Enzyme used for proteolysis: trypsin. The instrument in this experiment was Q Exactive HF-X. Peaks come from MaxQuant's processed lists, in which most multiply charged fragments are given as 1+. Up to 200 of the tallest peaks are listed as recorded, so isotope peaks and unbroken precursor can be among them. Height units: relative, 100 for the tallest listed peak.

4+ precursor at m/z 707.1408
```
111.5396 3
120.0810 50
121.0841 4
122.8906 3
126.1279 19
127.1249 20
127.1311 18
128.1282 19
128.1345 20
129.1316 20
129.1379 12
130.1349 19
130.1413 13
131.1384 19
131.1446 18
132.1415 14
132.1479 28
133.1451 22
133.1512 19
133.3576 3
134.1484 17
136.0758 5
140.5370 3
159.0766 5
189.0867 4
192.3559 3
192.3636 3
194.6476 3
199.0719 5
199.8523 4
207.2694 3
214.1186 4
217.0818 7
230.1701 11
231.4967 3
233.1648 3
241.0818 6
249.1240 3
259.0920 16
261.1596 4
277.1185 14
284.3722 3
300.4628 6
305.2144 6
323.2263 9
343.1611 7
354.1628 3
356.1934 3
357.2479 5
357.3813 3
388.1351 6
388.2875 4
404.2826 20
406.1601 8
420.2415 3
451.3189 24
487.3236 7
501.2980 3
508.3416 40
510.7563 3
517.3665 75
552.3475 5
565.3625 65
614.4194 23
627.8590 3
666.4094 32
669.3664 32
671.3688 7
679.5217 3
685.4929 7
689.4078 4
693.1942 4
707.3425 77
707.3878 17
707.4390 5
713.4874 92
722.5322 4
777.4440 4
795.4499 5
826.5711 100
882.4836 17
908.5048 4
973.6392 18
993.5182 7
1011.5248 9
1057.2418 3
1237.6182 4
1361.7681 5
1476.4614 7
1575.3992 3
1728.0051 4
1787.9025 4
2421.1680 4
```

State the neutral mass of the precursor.
It is 2824.534 Da, since (m/z − 1.00728) × 4 gives that value.

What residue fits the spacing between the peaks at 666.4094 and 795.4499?
That is a gap of 129.0405, so it matches glutamate (E) (residue mass 129.0426).

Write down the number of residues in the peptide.
The peptide has 20 residues.

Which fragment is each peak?
451.3189 y1 +K[+304.2071]
508.3416 y2 +G
565.3625 y3 +G
666.4094 y4 +T
795.4499 y5 +E
882.4836 y6 +S
1011.5248 y7 +E
404.2826 b1 +[+304.2071]-V
517.3665 b2 +L
614.4194 b3 +P
713.4874 b4 +V
826.5711 b5 +L
973.6392 b6 +F
777.4440 y5-H2O
993.5182 y7-H2O
685.4929 a4
159.0766 int(TG)
189.0867 int(ES-CO)
199.0719 int(ES-H2O)
214.1186 int(NV)
217.0818 int(ES)
233.1648 int(LF-CO)
241.0818 int(EE-H2O)
249.1240 int(FE-CO)
259.0920 int(EE)
261.1596 int(LF)
277.1185 int(FE)
343.1611 int(NVE)
356.1934 int(LQN)
388.1351 int(EEE)
406.1601 int(FEE)
120.0810 imm. F
305.2144 tag ion
126.1279 reporter
127.1249 reporter
127.1311 reporter
128.1282 reporter
128.1345 reporter
129.1316 reporter
129.1379 reporter
130.1349 reporter
130.1413 reporter
131.1384 reporter
131.1446 reporter
132.1415 reporter
132.1479 reporter
133.1451 reporter
133.1512 reporter
134.1484 reporter
121.0841 imm. F M+1

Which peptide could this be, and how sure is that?
[+304.2071]-VLPVLFEEELQNVESETGGK[+304.2071] - near certain, 99%

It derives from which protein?
Obscurin-like (LOC103049927, A0A9F5IZZ2), residues 446 to 465.

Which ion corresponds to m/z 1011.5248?
For m/z 1011.5248, the assignment is y7: the last 7 residues (ESETGGK), charge 1+.